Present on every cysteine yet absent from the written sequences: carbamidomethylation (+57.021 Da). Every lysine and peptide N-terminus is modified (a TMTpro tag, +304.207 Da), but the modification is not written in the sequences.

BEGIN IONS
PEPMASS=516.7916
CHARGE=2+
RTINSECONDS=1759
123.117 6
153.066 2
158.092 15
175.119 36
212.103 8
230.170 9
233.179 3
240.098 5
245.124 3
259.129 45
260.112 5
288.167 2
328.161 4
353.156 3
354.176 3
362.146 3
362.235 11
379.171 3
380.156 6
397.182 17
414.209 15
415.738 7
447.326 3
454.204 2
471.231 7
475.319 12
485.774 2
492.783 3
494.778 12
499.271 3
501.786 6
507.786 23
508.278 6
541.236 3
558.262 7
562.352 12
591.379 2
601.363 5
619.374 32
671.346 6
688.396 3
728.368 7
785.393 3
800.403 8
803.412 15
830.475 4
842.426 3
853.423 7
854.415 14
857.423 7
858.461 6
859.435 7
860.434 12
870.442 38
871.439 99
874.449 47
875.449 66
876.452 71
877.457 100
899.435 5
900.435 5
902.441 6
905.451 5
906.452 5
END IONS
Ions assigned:
ion	m/z
y1 +R	175.12
y3 +E[Dehydrated]Q	414.21
y4 +G	471.23
y5 +S	558.26
y6 +I	671.35
b1 +G	362.24
b2 +I	475.32
b3 +S	562.35
b4 +G	619.37
b6 +E[Dehydrated]Q	858.46
y1-NH3	158.09
y3-NH3	397.18
y4-NH3	454.20
y5-NH3	541.24
b4-H2O	601.36
a2	447.33
a4	591.38
precursor-H2O^2	507.79
precursor-NH3^2	508.28
Top candidate: GISGE[Dehydrated]QR
Probability: 85%
Could also be: none
Calculated monoisotopic mass: 1031.5684 Da; Error: +0.2 ppm; Share of listed intensity explained: 25%; Cleavages seen: 5 of 6; Protein: NACHT, LRR and PYD domains-containing protein 5 (NLRP5, P59047); Protein positions: 431-437; Measured neutral mass: 1031.569 Da

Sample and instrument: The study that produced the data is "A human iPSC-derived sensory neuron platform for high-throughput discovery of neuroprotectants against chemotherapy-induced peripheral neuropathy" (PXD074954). In terms of species, the sample is from Homo sapiens. Conditions of this sample: run type: fraction series; extract: Fe-NTA phosphopeptide enrichment; fraction: 2. Enzyme used for proteolysis: trypsin. The mass spectrometer used was Orbitrap Ascend, with HCD as the fragmentation method.